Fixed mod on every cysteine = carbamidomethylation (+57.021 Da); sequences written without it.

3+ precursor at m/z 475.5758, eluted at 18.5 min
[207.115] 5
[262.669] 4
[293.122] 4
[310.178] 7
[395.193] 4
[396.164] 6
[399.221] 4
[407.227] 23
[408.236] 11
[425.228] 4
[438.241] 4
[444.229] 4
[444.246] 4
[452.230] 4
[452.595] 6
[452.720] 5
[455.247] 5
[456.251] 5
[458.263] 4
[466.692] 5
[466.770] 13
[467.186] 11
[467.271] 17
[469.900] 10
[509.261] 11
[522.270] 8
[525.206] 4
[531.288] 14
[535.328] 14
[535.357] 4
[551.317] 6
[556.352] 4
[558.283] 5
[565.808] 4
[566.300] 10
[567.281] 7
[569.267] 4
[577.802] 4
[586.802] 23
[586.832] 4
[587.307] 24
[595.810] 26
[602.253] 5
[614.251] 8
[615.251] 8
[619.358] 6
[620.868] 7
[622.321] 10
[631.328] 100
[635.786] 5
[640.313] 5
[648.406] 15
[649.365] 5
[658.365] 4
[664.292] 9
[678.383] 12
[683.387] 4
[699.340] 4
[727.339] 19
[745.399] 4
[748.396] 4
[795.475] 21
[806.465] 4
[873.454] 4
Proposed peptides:
1. YAEEHFIKPYK - 99%
Modifications: none; Calculated mass: 1423.7136 Da; Precursor error: -5.6 ppm; Matched intensity: 53%; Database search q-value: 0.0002; Precursor neutral mass: 1423.706 Da; Order taken from the database: Y10-K11
Ions assigned: 310.178 is y2, 407.227 is y3, 535.328 is y4, 648.406 is y5, 795.475 is y6, 466.770 is y7 2+, 531.288 is y8 2+, 595.810 is y9 2+, 631.328 is y10 2+, 558.283 is b9 2+, 458.263 is y7-NH3 2+, 586.802 is y9-H2O 2+, 587.307 is y9-NH3 2+, 622.321 is y10-H2O 2+, 207.115 is a2, 469.900 is precursor-NH3 3+, 467.186 is AEEH internal

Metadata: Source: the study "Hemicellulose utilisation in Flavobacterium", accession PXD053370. Taxonomy: Flavobacterium sp. F52. Sample details: material: whole cells; medium: minimal A medium with glucose. Protease for the digest: trypsin. The instrument was Orbitrap Fusion.